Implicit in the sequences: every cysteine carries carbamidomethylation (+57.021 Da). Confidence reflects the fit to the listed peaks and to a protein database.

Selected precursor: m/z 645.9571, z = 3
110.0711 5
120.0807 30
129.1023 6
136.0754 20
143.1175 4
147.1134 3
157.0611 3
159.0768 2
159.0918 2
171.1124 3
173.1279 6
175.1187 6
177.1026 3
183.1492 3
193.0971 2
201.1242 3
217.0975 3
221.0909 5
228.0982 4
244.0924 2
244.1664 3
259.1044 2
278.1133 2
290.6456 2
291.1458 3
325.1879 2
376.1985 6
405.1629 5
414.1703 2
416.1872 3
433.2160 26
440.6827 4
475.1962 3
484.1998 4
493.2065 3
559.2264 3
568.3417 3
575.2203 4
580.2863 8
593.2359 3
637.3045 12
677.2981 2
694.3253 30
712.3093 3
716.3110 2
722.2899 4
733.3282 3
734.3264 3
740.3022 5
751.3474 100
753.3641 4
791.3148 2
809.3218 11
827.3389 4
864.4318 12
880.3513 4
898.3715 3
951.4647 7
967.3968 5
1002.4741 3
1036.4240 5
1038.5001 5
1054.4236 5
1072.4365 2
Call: YGGGSGGGFSASSLGGGFGGGSR
Probability: 0.99
Modifications: none; Elemental formula: C81H118N26O30; Precursor mass error: -0.6 ppm; Share of listed intensity explained: 81%; Backbone bonds with an ion: 15 of 22; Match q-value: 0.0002; Source protein: Keratin, type I cytoskeletal 9 (KRT9, P35527); Protein positions: 73-95; Protein's organism: Homo sapiens; Cleavage: one end was not made by the enzyme; Residues whose order the peaks leave open: Y1-G2, G4-G8, G20-S22
Ion assignments:
y1: 175.1187
y4: 376.1985
y5: 433.2160
y6: 580.2863
y6++: 290.6456
y7: 637.3045
y8: 694.3253
y9: 751.3474
y10: 864.4318
y11: 951.4647
y12: 1038.5001
b2: 221.0909
b3: 278.1133
b8: 593.2359
b9: 740.3022
b10: 827.3389
b11: 898.3715
b13: 1072.4365
y5-NH3: 416.1872
y8-NH3: 677.2981
y9-H2O: 733.3282
y9-NH3: 734.3264
b8-H2O: 575.2203
b9-H2O: 722.2899
b10-H2O: 809.3218
b11-H2O: 880.3513
b12-H2O: 967.3968
b13-H2O: 1054.4236
a2: 193.0971
a9: 712.3093
LG-CO internal: 143.1175
SA internal: 159.0768
LG internal: 171.1124
SL-CO internal: 173.1279
SL internal: 201.1242
GGGS internal: 259.1044
imm(F): 120.0807
imm(Y): 136.0754

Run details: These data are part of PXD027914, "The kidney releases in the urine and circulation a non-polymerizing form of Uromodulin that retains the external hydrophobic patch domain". Taxon: Homo sapiens. Recorded for this sample: material: urine; method: Orbitrap Exploris 480, FAIMS 3 compensation voltages, 180 min gradient. Enzyme used for proteolysis: trypsin. Precursor fragmentation: HCD.